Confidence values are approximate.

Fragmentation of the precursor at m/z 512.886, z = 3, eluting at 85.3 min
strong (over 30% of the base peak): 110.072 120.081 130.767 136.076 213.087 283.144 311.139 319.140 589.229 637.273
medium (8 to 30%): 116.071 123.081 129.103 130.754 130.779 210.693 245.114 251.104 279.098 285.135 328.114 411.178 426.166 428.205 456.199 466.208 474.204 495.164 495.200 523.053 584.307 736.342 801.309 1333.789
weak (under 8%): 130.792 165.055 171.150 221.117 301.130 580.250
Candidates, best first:
1) YFYDPDVGNFHY, near certain
Modifications: none | Intensity explained: 75% | Bond coverage: 8 of 11 | Source protein: Histone deacetylase 3 (HDAC3, O15379) | Position in protein: 7-18 | Precursor neutral mass: 1535.636 Da | Stretches of unproven order: Y1-F2, P5-D6, H11-Y12
Fragment assignments: 110.072 imm H | 120.081 imm F | 136.076 imm Y | 213.087 int(DP) | 251.104 int(YD-CO) | 279.098 int(YD) | 283.144 a2 | 285.135 int(FH) | 301.130 y2-H2O | 311.139 b2 | 319.140 y2 | 328.114 int(DPD) | 426.166 int(FYD) | 456.199 int(GNFH) | 466.208 y3 | 474.204 b3 | 580.250 y4 | 589.229 b4 | 637.273 y5 | 736.342 y6 | 801.309 b6

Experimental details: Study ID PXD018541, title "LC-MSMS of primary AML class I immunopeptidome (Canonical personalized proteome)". Derived from Homo sapiens. Sample conditions: material: leukemic blasts; clinical group: acute myeloid leukemia; extract: MHC class I peptides. Peptides analyzed as is, no protease digest. Source instrument: Q Exactive HF.